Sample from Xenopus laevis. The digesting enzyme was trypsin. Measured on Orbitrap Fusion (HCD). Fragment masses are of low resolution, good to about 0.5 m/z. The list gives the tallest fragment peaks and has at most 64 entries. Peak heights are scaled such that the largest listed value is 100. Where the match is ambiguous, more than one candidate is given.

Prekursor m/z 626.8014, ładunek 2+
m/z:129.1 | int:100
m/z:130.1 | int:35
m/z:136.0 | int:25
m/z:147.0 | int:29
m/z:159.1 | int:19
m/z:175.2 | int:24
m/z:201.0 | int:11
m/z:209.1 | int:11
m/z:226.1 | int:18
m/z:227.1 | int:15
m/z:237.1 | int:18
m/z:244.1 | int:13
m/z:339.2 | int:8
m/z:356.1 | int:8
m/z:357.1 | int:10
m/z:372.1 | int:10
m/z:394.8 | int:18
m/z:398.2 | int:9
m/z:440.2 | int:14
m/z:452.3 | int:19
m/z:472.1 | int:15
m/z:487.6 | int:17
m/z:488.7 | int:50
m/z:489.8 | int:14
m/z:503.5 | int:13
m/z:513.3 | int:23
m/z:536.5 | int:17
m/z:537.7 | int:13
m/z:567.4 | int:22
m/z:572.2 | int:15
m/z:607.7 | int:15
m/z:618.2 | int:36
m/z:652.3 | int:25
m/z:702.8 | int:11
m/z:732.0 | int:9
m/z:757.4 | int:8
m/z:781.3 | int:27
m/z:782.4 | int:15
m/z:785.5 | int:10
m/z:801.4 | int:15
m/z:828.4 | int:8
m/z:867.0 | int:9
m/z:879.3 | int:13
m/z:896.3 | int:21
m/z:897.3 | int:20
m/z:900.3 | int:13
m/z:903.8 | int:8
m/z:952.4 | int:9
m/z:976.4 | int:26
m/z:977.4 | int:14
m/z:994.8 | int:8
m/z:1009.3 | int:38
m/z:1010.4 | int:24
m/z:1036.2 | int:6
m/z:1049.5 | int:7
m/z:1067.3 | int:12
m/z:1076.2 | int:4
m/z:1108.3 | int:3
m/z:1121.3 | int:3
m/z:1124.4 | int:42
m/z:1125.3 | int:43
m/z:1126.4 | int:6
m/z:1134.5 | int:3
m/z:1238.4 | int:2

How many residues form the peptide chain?
9 residues.

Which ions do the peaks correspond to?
{"Imm-Y": 136.0, "Imm-W": 159.1, "y1": 175.2, "b2-H2O": 226.1, "b2": 244.1, "b3": 357.1, "b4": 472.1, "y4": 652.3, "y5": 781.3, "y5 M+1": 782.4, "y6-NH3": 879.3, "y6": 896.3, "y7": 1009.3, "y7 M+1": 1010.4, "y8": 1124.4}

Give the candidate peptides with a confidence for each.
#1 KDLDEWYQR, 99%

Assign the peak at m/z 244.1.
The peak at m/z 244.1 comes from b2, that is, the first 2 residues (KD), charge 1+.

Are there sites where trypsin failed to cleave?
The sequence shows 1: after K1.

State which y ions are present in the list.
y1, y4, y5, y6, y7 and y8.

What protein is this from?
Clathrin light chain (cltb.S, A0A8J1MQ88), residues 128 to 136; the same sequence is also encoded elsewhere (other genes: 1).